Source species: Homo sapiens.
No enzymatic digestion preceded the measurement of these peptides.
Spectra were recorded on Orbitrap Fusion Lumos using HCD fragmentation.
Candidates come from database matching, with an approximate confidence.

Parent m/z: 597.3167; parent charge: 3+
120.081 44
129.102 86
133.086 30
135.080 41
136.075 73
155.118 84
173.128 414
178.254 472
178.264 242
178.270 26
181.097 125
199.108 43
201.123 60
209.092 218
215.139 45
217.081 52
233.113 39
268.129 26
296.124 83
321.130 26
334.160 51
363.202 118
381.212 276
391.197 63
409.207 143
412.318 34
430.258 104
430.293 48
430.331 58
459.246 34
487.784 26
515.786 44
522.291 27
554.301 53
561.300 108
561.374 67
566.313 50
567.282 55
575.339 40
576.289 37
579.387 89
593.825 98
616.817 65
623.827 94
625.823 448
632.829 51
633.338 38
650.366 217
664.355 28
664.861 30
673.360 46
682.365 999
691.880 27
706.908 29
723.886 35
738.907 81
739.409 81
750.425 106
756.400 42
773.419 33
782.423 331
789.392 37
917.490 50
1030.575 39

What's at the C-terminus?
It is valine (V).

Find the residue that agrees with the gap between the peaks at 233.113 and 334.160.
Between the peaks lies a gap of 101.047, matching threonine (T), for which the residue mass is 101.048.

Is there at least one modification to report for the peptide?
Yes: oxidation on M7.

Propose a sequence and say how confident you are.
EPSILEM[+15.9949]SRGVKLTDV
Confidence: 0.99

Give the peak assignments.
233.113	y2
334.160	y3
575.339	y5
487.784	y9++
561.300	y10++
625.823	y11++
682.365	y12++
738.907	y13++
782.423	y14++
554.301	y15+++
593.825	y11-CH4SO++
616.817	y11-H2O++
650.366	y12-CH4SO++
673.360	y12-H2O++
706.908	y13-CH4SO++
750.425	y14-CH4SO++
773.419	y14-H2O++
209.092	b2-H2O
296.124	b3-H2O
409.207	b4-H2O
522.291	b5-H2O
199.108	a2
173.128	int SI-CO
201.123	int SI
215.139	int LT
217.081	int TD
739.409	y13++ isotope